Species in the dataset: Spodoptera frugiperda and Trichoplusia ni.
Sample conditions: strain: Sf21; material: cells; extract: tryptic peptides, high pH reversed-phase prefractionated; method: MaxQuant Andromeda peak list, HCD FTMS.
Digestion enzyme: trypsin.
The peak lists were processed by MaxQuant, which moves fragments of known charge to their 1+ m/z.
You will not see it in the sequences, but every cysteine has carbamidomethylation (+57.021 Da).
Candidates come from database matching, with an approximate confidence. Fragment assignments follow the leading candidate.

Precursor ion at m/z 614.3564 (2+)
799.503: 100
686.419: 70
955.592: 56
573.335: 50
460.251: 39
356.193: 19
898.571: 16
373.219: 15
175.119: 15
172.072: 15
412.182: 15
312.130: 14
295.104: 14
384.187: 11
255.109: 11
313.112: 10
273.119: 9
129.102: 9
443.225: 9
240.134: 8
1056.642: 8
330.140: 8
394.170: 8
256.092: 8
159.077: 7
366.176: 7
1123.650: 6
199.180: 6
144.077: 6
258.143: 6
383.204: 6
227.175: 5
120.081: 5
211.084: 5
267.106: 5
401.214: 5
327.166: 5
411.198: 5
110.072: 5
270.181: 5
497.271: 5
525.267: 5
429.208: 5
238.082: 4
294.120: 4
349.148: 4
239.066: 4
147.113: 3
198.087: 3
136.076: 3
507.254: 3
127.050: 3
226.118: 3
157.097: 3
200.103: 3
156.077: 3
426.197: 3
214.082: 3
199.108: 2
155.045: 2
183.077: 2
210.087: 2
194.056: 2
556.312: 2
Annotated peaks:
y1 +R: 175.119
y3 +PT: 373.219
y4 +S: 460.251
y5 +L: 573.335
y6 +I: 686.419
y7 +I: 799.503
y8 +V: 898.571
y9 +G: 955.592
y10 +T: 1056.642
b2 +NG: 172.072
b3 +T: 273.119
b4 +G: 330.140
b5 +V: 429.208
y3-NH3: 356.193
y4-NH3: 443.225
y5-NH3: 556.312
b2-NH3: 155.045
b3-H2O: 255.109
b3-NH3: 256.092
b4-H2O: 312.130
b4-NH3: 313.112
b5-H2O: 411.198
b5-NH3: 412.182
b6-NH3: 525.267
a2: 144.077
a5: 401.214
internal GV-CO: 129.102
internal GV: 157.097
internal GT: 159.077
internal PT: 199.108
internal II-CO: 199.180
internal II: 227.175
internal TGV-H2O: 240.134
internal TGV: 258.143
internal GVI: 270.181
First choice: NGTGVIILSPTR [99%]
Molecular formula: C53H94N16O17 | Matched intensity: 81% | Bond coverage: 9 of 11 | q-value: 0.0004 | Precursor neutral mass: 1226.698 Da | Order taken from the database: N1-G2, P10-T11